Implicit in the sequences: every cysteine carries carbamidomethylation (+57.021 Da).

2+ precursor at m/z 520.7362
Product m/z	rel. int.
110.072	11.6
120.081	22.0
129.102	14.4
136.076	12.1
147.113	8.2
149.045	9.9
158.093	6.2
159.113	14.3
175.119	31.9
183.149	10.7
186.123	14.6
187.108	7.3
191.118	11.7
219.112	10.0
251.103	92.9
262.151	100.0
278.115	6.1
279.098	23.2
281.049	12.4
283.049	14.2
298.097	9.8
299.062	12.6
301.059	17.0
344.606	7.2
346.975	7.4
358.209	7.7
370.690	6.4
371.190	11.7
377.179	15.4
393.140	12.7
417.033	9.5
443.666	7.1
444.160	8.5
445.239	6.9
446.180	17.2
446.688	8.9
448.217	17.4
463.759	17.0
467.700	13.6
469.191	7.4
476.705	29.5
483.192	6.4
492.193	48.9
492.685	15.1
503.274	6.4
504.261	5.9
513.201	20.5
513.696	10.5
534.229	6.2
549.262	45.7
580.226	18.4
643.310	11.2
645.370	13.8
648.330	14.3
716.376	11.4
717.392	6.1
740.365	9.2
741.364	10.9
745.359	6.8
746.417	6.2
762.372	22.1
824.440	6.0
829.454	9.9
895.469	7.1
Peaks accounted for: 175.119 [y1 +R] | 262.151 [y2 +S] | 377.179 [y3 +N[Deamidated]] | 448.217 [y4 +A] | 549.262 [y5 +T] | 648.330 [y6 +V] | 762.372 [y7 +N] | 279.098 [b2 +DY] | 393.140 [b3 +N] | 158.093 [y1-NH3] | 251.103 [a2] | 136.076 [immonium Y]
Suggested sequence: DYNVTAN[Deamidated]SR - firm
Modified residues: deamidation on N7; Elemental formula: C42H65N13O18; Theoretical neutral mass: 1039.4571 Da; Intensity explained: 39%; Residues whose order the peaks leave open: D1-Y2

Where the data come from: Sample organism: Bos taurus. The study follows how the rumen epithelium of dairy calves changes in protein make-up from birth to after weaning. Male Holstein calves were sampled at day 0, 30, 60 and 90 of age, five per age. Their rumen epithelium was profiled by label-free shotgun proteomics. The sample: strain: Holstein; material: rumen epithelium. Enzyme used for proteolysis: trypsin. Acquisition details: instrument Q Exactive HF, fragmentation HCD.